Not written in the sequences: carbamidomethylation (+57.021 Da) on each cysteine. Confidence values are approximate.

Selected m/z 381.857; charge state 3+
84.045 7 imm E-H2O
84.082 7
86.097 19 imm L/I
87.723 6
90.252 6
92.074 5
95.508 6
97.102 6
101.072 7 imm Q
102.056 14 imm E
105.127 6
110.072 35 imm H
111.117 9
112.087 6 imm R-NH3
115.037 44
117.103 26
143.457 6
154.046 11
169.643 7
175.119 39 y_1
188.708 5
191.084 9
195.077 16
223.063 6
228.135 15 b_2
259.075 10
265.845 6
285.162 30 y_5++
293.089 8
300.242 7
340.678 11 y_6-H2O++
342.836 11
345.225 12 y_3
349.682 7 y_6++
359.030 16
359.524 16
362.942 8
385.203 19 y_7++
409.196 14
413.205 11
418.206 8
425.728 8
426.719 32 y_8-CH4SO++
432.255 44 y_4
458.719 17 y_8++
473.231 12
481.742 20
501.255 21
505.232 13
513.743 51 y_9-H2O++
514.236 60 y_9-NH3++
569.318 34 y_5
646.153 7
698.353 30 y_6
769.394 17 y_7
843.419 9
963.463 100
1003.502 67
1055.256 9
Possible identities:
#1 VQM[Oxidation]AEHSGLR	0.99
PTMs: oxidation on M3
Chemical formula: C46H78N16O16S
Monoisotopic mass: 1142.5502 Da
Bond coverage: 7 of 9

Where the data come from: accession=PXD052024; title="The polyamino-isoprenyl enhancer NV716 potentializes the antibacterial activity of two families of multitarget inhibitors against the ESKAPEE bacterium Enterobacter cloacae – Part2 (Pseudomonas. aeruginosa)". The sample is from Pseudomonas aeruginosa BWHPSA046. The protease used was trypsin. What were the spectra measured on? Q Exactive Plus. Note that fragments of known charge are reported as if singly charged.